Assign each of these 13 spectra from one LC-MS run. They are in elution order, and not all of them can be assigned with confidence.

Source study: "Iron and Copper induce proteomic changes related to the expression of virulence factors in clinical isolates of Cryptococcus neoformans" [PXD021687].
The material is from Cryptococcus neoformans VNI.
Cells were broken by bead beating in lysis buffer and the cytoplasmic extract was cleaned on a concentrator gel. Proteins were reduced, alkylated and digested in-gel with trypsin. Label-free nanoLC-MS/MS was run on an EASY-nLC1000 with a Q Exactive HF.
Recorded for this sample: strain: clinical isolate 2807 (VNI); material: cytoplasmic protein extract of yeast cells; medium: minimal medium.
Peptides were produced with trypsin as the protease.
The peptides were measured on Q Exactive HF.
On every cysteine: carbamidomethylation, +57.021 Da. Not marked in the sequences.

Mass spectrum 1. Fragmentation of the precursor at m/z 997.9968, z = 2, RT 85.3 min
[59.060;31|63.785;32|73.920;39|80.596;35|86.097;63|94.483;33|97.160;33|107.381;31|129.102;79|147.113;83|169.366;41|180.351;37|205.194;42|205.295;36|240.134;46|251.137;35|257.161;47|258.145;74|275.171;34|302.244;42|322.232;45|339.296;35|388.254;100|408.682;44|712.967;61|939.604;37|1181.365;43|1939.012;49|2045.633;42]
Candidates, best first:
1) SIGVSNFREEDLMELQK [90%]
Bonds covered: 4 of 16; Protein's organism: Cryptococcus neoformans; Stretches of unproven order: S1-G3, V4-E14
Peak labels:
mz,ion
86.097,imm L/I
129.102,y1-H2O
147.113,y1
240.134,b3-H2O
257.161,y2-H2O
258.145,b3
275.171,y2
388.254,y3

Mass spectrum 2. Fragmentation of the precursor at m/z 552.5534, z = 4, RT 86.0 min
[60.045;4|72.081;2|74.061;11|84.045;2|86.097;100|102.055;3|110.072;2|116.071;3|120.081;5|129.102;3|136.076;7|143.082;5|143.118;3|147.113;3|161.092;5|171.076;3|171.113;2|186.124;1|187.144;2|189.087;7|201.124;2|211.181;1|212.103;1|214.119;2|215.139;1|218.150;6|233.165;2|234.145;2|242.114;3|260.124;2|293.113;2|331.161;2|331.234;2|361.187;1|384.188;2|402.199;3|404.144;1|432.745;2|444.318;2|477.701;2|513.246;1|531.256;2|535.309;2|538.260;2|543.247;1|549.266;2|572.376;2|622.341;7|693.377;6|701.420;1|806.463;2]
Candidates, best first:
1) STAAAFLEGKPNITLASSTISK [99%]
Bonds covered: 11 of 21; Protein's organism: Cryptococcus neoformans; Stretches of unproven order: S1-T2, L7-T14, S18-I20
Peak labels:
mz,ion
60.045,a1
74.061,y1^2
84.045,imm E-H2O
86.097,imm L/I
102.055,imm E
120.081,imm F
129.102,y1-H2O
143.082,int. AA
147.113,y1
161.092,a2
171.076,b2-H2O
186.124,int. GK
187.144,int. IT-CO
189.087,b2
201.124,int. IS
212.103,int. PN
214.119,int. AAA
215.139,int. IT
234.145,y2
242.114,b3-H2O
260.124,b3
331.161,b4
361.187,int. AAAF
384.188,b5-H2O
402.199,b5
531.256,b6-H2O
535.309,y5
549.266,b6
622.341,y6
693.377,y7
806.463,y8

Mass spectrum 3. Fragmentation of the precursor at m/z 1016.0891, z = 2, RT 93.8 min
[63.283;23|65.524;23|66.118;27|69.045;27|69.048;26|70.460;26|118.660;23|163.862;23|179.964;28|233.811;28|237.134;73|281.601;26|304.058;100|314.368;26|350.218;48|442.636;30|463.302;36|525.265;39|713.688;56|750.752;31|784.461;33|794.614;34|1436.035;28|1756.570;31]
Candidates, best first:
1) HVILGQNAILSTPAGSALIR [60%]
2) something else [40%]
Peak labels:
mz,ion
237.134,b2
350.218,b3
463.302,b4
784.461,y8

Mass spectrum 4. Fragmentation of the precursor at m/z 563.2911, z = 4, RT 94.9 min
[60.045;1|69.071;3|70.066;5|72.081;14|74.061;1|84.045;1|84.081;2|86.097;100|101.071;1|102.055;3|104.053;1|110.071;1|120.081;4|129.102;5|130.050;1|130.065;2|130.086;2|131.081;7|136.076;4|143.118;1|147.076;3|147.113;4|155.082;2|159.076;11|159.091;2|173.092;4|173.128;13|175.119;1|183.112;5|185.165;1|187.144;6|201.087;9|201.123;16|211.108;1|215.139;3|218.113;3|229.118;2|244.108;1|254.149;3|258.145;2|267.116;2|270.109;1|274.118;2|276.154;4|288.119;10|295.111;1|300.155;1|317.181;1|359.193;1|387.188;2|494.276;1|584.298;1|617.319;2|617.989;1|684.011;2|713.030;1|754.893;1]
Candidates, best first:
1) ISAEVGWNYKDVVDRLEEK [90%]
Bonds covered: 7 of 18; Protein's organism: Cryptococcus neoformans; Stretches of unproven order: A3-E4, G6-D11, V12-E17
Peak labels:
mz,ion
60.045,imm S
72.081,imm V
74.061,y1^2
84.045,imm E-H2O
84.081,imm K-NH3
86.097,imm L/I
102.055,imm E
129.102,y1-H2O
130.086,y1-NH3
131.081,int. SA-CO
136.076,imm Y
147.113,y1
159.076,int. SA
159.091,imm W
173.092,int. AE-CO
173.128,a2
183.112,b2-H2O
201.087,int. AE
201.123,b2
211.108,int. EV-H2O
229.118,int. EV
244.108,int. GW
254.149,b3-H2O
258.145,y2-H2O
270.109,int. SAE-H2O
276.154,y2
288.119,int. SAE
300.155,int. AEV
387.188,y3-H2O
494.276,y8^2
584.298,y14^3
617.319,y15^3
684.011,y17^3
713.030,y18^3

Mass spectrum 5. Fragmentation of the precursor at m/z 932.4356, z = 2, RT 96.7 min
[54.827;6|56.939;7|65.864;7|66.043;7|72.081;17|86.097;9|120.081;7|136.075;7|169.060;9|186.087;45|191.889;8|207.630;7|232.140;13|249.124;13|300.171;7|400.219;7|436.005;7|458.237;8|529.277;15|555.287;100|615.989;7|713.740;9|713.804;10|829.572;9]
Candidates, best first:
1) GQITFSFANPDMPPEGR [90%]
Bonds covered: 5 of 16; Protein's organism: Cryptococcus neoformans; Stretches of unproven order: G1-Q2, I3-T4, F5-M12, P14-E15, G16-R17
Peak labels:
mz,ion
86.097,imm L/I
120.081,imm F
169.060,b2-NH3
186.087,b2
232.140,y2
249.124,int. TF
400.219,b4
458.237,y4
529.277,b5-H2O
555.287,y5

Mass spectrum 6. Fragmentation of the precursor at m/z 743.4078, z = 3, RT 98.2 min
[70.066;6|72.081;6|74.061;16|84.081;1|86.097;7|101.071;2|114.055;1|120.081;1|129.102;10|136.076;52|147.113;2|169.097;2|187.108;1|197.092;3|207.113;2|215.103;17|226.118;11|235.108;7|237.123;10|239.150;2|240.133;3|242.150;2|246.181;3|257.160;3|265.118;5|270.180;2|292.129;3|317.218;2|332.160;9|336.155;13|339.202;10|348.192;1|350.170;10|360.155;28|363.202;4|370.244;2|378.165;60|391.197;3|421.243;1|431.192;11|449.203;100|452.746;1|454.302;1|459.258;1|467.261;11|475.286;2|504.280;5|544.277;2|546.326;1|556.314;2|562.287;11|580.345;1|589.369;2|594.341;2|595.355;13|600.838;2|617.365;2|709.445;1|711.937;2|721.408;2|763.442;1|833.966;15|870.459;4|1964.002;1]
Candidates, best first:
1) [Acetyl]-ATYALPQIQKPAPNFAGTAVK [99%]
Bonds covered: 13 of 20; Protein's organism: Cryptococcus neoformans; Stretches of unproven order: P6-Q7, I8-Q9, K10-A12, P13-F15, G17-T18
Peak labels:
mz,ion
70.066,imm P
72.081,imm V
74.061,y1^2
84.081,imm K-NH3
86.097,imm L/I
101.071,imm Q
114.055,b1
120.081,imm F
129.102,y1-H2O
136.076,imm Y
147.113,y1
169.097,int. PA
187.108,a2
197.092,b2-H2O
215.103,b2
226.118,int. PQ
237.123,int. TY-CO
242.150,int. QI
246.181,y2
257.160,int. QK
265.118,int. TY
317.218,y3
336.155,int. TYA
339.202,int. LPQ
348.192,int. YAL
350.170,a3
360.155,b3-H2O
370.244,int. IQK
378.165,b3
431.192,b4-H2O
449.203,b4
452.746,y9^2
467.261,int. PQIQ
475.286,y5
544.277,b5-H2O
546.326,y6
562.287,b5
595.355,int. PQIQK
600.838,y12^2
721.408,y14^2
833.966,y16^2
Probable second peptide in the scan: AYGVLLPEEGVALR (2+, m/z 743.92): b2 235.108, b3 292.129, b4 391.197, b5 504.280, b6 617.365

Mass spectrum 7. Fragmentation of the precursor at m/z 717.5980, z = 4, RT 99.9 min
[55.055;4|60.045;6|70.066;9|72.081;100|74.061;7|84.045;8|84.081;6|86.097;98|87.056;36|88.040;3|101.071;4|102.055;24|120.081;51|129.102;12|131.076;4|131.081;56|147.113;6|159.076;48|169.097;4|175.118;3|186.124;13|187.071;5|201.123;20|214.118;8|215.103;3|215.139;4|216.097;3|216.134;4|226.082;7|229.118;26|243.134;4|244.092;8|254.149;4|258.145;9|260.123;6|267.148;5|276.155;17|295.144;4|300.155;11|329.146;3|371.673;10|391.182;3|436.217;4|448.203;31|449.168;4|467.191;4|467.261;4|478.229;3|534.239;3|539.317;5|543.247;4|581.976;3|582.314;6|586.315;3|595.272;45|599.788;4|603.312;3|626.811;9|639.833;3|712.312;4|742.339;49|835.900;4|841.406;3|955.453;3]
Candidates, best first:
1) SATSGHTGSLGEISKQEIENVFFGDEK [99%]
Bonds covered: 13 of 26; Protein's organism: Cryptococcus neoformans; Stretches of unproven order: S1-A2, S4-E12, S14-E17, I18-E19
Peak labels:
mz,ion
60.045,a1
72.081,imm V
74.061,y1^2
84.045,imm E-H2O
84.081,imm K-NH3
86.097,imm L/I
87.056,imm N
88.040,imm D
101.071,imm Q
102.055,imm E
120.081,imm F
129.102,y1-H2O
131.081,a2
147.113,y1
159.076,b2
186.124,int. NV-CO
187.071,int. GE
201.123,int. SL
214.118,int. NV
215.139,int. EI-CO
216.097,int. EN-CO
216.134,int. SK
226.082,int. EN-H2O
243.134,int. EI
244.092,int. EN
258.145,y2-H2O
260.123,b3
267.148,int. FF-CO
276.155,y2
295.144,int. FF
300.155,int. LGE
329.146,b4-H2O
371.673,y6^2
391.182,y3
448.203,y4
449.168,int. FGDE
467.191,int. FFGD
478.229,y8^2
534.239,b12-H2O^2
543.247,b12^2
595.272,y5
599.788,b13^2
742.339,y6
835.900,b17^2
841.406,y7
955.453,y8

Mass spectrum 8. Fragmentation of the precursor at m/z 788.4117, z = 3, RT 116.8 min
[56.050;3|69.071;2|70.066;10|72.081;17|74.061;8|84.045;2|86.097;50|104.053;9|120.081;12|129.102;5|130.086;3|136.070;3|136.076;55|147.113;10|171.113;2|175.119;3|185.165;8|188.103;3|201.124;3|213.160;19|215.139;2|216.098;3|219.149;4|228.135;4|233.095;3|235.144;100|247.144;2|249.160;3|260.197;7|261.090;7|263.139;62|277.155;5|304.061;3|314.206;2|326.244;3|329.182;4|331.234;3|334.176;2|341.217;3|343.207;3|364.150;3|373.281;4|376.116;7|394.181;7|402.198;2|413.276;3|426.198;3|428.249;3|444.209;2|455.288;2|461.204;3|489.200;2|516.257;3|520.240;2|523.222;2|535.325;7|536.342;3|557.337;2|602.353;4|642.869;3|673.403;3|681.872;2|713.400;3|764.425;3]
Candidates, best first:
1) YVMEDINTIGGTPSVIHYLIK [90%]
Bonds covered: 10 of 20; Protein's organism: Cryptococcus neoformans; Stretches of unproven order: Y1-V2, D5-I9, G10-T12, P13-I16
Peak labels:
mz,ion
70.066,imm P
72.081,imm V
74.061,y1^2
84.045,imm E-H2O
86.097,imm L/I
104.053,imm M
129.102,y1-H2O
130.086,y1-NH3
136.076,imm Y
147.113,y1
171.113,int. IG
185.165,int. VI-CO
188.103,int. NT-CO
213.160,int. VI
215.139,int. TI
216.098,int. NT
228.135,int. IN
233.095,int. ME-CO
235.144,a2
249.160,int. YL-CO
260.197,y2
261.090,int. ME
263.139,b2
277.155,int. YL
329.182,int. INT
373.281,y3
376.116,int. MED
394.181,b3
444.209,int. DINT
489.200,int. MEDI
523.222,b4
535.325,y9^2
536.342,y4
642.869,y12^2
673.403,y5

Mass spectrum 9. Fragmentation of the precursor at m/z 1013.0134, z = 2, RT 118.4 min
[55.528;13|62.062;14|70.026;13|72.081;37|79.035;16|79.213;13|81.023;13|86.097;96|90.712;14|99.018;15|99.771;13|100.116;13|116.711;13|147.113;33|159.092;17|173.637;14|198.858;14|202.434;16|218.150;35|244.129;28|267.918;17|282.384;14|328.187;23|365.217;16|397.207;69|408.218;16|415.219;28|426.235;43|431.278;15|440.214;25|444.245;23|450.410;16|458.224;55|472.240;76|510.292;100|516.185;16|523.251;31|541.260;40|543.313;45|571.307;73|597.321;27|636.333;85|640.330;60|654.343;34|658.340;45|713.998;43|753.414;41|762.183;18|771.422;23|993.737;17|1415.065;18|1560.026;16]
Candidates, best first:
1) VDISGVSIPESINDAYFAK [99%]
Bonds covered: 9 of 18; Protein's organism: Cryptococcus neoformans; Stretches of unproven order: V1-I3, P9-Y16
Peak labels:
mz,ion
72.081,imm V
86.097,imm L/I
147.113,y1
218.150,y2
244.129,int. SGV
328.187,b3
365.217,y3
397.207,b4-H2O
415.219,b4
444.245,a5
472.240,b5
541.260,int. PESIN
543.313,a6
571.307,b6
640.330,b7-H2O
658.340,b7
753.414,b8-H2O
771.422,b8

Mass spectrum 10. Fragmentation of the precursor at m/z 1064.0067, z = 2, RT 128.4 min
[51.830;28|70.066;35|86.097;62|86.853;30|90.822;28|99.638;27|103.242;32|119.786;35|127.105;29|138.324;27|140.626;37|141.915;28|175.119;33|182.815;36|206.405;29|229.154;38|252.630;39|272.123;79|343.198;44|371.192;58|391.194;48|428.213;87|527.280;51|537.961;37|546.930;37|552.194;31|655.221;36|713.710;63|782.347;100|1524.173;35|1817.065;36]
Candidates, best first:
1) GVDVGVDGSVAEFLPM[Oxidation]FSER [90%]
Bonds covered: 7 of 19; Protein's organism: Cryptococcus neoformans; Stretches of unproven order: G1-D3, D7-L14, P15-F17, S18-E19
Peak labels:
mz,ion
70.066,imm P
86.097,imm L/I
175.119,y1
272.123,b3
343.198,a4
371.192,b4
391.194,y3
428.213,b5
527.280,b6
782.347,y6

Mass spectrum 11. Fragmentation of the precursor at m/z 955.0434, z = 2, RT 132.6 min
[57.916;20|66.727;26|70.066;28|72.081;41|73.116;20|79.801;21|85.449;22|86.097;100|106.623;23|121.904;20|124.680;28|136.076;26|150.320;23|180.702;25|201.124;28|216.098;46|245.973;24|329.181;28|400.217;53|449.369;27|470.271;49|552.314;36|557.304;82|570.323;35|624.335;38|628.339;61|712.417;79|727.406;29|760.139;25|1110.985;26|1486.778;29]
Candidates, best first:
1) NTLAGIAIISDIVASPTPR [90%]
Bonds covered: 8 of 18; Protein's organism: Cryptococcus neoformans; Stretches of unproven order: N1-T2, G5-I6, A7-I12, P16-R19
Peak labels:
mz,ion
70.066,imm P
72.081,imm V
86.097,imm L/I
201.124,int. IS
216.098,b2
329.181,b3
400.217,b4
470.271,y4
552.314,b6-H2O
557.304,y5
570.323,b6
624.335,b7-NH3
628.339,y6
727.406,y7

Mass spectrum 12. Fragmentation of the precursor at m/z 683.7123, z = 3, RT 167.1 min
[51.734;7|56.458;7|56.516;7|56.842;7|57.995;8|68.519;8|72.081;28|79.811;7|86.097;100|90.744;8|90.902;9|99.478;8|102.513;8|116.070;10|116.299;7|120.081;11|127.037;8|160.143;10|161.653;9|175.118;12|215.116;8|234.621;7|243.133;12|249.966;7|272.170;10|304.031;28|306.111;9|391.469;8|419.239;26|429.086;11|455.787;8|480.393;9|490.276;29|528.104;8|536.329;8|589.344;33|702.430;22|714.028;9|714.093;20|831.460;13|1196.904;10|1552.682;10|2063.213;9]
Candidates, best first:
1) KNHNGPLSSGLLELVAFPR [90%]
Bonds covered: 6 of 18; Protein's organism: Cryptococcus neoformans; Stretches of unproven order: K1-E13
Peak labels:
mz,ion
72.081,imm V
86.097,imm L/I
120.081,imm F
175.118,y1
243.133,int. LE
272.170,y2
419.239,y3
490.276,y4
589.344,y5
702.430,y6

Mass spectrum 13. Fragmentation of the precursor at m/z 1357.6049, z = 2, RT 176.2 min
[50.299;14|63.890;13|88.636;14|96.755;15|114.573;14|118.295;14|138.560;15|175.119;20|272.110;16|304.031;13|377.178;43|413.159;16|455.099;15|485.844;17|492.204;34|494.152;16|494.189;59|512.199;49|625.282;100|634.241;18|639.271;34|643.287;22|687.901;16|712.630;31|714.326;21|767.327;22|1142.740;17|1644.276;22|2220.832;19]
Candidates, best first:
1) [Acetyl]-SDPTSIAQQFTQFYYQQFDSDR [90%]
Bonds covered: 7 of 21; Protein's organism: Cryptococcus neoformans; Stretches of unproven order: S1-I6, Q8-Q16, S20-D21
Peak labels:
mz,ion
175.119,y1
377.178,y3
492.204,y4
512.199,b5-H2O
625.282,b6-H2O
639.271,y5
643.287,b6
714.326,b7
767.327,y6